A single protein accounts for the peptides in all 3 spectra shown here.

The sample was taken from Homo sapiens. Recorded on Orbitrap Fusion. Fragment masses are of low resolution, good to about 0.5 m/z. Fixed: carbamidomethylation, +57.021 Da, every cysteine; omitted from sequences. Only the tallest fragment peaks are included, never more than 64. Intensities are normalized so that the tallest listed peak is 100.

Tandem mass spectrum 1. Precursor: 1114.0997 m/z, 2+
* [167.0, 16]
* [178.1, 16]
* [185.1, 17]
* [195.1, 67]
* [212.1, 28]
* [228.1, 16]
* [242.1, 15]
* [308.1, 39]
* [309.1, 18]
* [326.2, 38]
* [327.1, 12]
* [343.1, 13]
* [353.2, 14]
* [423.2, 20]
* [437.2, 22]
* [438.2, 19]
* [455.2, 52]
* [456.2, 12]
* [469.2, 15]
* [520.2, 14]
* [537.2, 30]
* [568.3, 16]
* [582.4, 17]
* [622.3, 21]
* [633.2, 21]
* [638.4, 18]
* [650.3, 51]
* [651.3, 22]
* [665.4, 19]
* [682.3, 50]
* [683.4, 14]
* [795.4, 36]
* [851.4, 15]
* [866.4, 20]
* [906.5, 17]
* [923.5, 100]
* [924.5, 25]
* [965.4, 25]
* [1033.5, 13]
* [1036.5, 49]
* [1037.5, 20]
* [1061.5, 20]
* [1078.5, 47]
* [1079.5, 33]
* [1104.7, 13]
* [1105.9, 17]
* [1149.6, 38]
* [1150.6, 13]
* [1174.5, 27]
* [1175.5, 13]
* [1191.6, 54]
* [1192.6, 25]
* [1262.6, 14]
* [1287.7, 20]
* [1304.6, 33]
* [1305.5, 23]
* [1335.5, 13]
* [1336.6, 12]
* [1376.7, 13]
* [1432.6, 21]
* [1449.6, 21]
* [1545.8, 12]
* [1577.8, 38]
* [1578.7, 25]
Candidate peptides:
#1 GHLDNISNNLLIGAINIENGK(+8.01) [very high]
Peak identities:
| m/z | ion |
|---|---|
| 167.0 | a2 |
| 178.1 | b2-NH3 |
| 195.1 | b2 |
| 212.1 | y2 |
| 308.1 | b3 |
| 326.2 | y3 |
| 423.2 | b4 |
| 437.2 | y4-H2O |
| 455.2 | y4 |
| 456.2 | y4 13C |
| 520.2 | b5-NH3 |
| 537.2 | b5 |
| 568.3 | y5 |
| 622.3 | a6 |
| 633.2 | b6-NH3 |
| 650.3 | b6 |
| 651.3 | b6 13C |
| 682.3 | y6 |
| 683.4 | y6 13C |
| 795.4 | y7 |
| 851.4 | b8 |
| 866.4 | y8 |
| 906.5 | y9-NH3 |
| 923.5 | y9 |
| 924.5 | y9 13C |
| 965.4 | b9 |
| 1036.5 | y10 |
| 1037.5 | y10 13C |
| 1061.5 | b10-NH3 |
| 1078.5 | b10 |
| 1079.5 | b10 13C |
| 1149.6 | y11 |
| 1150.6 | y11 13C |
| 1174.5 | b11-NH3 |
| 1175.5 | b11-NH3 13C |
| 1191.6 | b11 |
| 1192.6 | b11 13C |
| 1262.6 | y12 |
| 1287.7 | b12-NH3 |
| 1304.6 | b12 |
| 1305.5 | b12 13C |
| 1376.7 | y13 |
| 1432.6 | b14 |
| 1545.8 | b15 |
| 1577.8 | y15 |
| 1578.7 | y15 13C |

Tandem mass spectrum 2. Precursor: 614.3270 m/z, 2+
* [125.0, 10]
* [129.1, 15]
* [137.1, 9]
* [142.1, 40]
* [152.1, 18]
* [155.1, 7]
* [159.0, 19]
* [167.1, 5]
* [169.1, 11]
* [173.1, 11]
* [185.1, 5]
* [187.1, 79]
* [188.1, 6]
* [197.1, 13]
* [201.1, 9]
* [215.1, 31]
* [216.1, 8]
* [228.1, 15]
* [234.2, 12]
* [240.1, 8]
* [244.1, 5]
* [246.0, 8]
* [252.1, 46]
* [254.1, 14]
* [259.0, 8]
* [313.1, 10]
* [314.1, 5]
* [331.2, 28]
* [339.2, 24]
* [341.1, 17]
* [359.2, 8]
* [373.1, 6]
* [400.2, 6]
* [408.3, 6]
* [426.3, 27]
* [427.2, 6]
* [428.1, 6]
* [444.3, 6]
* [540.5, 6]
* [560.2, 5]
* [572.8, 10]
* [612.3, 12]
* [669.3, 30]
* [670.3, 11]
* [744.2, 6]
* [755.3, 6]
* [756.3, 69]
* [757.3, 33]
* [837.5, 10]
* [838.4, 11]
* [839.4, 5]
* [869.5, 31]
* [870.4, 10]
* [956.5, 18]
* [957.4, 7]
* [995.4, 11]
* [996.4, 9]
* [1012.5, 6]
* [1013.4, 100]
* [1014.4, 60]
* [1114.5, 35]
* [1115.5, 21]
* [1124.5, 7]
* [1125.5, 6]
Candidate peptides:
#1 LTGSLSGWSSPK(+8.01) [very high]
Peak identities:
| m/z | ion |
|---|---|
| 137.1 | y1-H2O |
| 155.1 | y1 |
| 159.0 | W immonium |
| 187.1 | a2 |
| 197.1 | b2-H2O |
| 215.1 | b2 |
| 234.2 | y2-H2O |
| 244.1 | a3 |
| 252.1 | y2 |
| 254.1 | b3-H2O |
| 331.2 | a4 |
| 339.2 | y3 |
| 341.1 | b4-H2O |
| 359.2 | b4 |
| 408.3 | y4-H2O |
| 426.3 | y4 |
| 427.2 | y4 13C |
| 444.3 | a5 |
| 612.3 | y5 |
| 669.3 | y6 |
| 670.3 | y6 13C |
| 756.3 | y7 |
| 757.3 | y7 13C |
| 869.5 | y8 |
| 870.4 | y8 13C |
| 956.5 | y9 |
| 957.4 | y9 13C |
| 995.4 | y10-H2O |
| 1013.4 | y10 |
| 1014.4 | y10 13C |
| 1114.5 | y11 |
| 1115.5 | y11 13C |

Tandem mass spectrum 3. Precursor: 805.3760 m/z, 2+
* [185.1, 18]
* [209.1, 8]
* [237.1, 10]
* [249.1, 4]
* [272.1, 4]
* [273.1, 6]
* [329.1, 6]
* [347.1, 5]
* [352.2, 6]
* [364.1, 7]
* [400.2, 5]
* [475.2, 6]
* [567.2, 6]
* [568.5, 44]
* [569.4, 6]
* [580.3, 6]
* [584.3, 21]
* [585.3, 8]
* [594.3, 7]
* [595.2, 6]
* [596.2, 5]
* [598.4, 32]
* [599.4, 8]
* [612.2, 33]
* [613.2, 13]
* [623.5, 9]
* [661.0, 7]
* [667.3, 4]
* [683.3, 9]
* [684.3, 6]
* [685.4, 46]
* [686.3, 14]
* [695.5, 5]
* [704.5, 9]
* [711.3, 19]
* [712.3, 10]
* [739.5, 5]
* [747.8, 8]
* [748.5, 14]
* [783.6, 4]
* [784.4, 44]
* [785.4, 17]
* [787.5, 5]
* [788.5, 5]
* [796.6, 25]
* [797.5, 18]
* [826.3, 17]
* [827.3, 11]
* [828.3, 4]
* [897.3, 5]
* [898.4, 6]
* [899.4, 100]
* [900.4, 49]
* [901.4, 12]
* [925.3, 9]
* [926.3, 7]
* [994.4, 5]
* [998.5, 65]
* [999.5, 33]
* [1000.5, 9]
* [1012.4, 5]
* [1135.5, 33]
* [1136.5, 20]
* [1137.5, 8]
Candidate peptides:
#1 DSSGQHVDVSPTSQR(+10.01) [very high]
Peak identities:
| m/z | ion |
|---|---|
| 185.1 | y1 |
| 272.1 | b3-H2O |
| 329.1 | b4-H2O |
| 347.1 | b4 |
| 400.2 | y3 |
| 475.2 | b5 |
| 568.5 | y10^2 |
| 580.3 | y5-H2O |
| 584.3 | a6 |
| 594.3 | b6-H2O |
| 598.4 | y5 |
| 599.4 | y5 13C |
| 612.2 | b6 |
| 613.2 | b6 13C |
| 623.5 | y11-H2O^2 |
| 661.0 | y12^2 |
| 667.3 | y6-H2O |
| 683.3 | a7 |
| 685.4 | y6 |
| 686.3 | y6 13C |
| 704.5 | y13^2 |
| 711.3 | b7 |
| 712.3 | b7 13C |
| 747.8 | y14^2 |
| 784.4 | y7 |
| 785.4 | y7 13C |
| 796.6 | precursor-H2O^2 |
| 826.3 | b8 |
| 827.3 | b8 13C |
| 899.4 | y8 |
| 900.4 | y8 13C |
| 925.3 | b9 |
| 926.3 | b9 13C |
| 994.4 | b10-H2O |
| 998.5 | y9 |
| 999.5 | y9 13C |
| 1012.4 | b10 |
| 1135.5 | y10 |
| 1136.5 | y10 13C |

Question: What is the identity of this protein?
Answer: Aconitate hydratase, mitochondrial (ACO2, Q99798).

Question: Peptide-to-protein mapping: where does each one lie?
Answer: LTGSLSGWSSPK (234-245), DSSGQHVDVSPTSQR (550-564), GHLDNISNNLLIGAINIENGK (608-628).

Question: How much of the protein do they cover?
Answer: Together they cover 48 out of 780 residues (6%).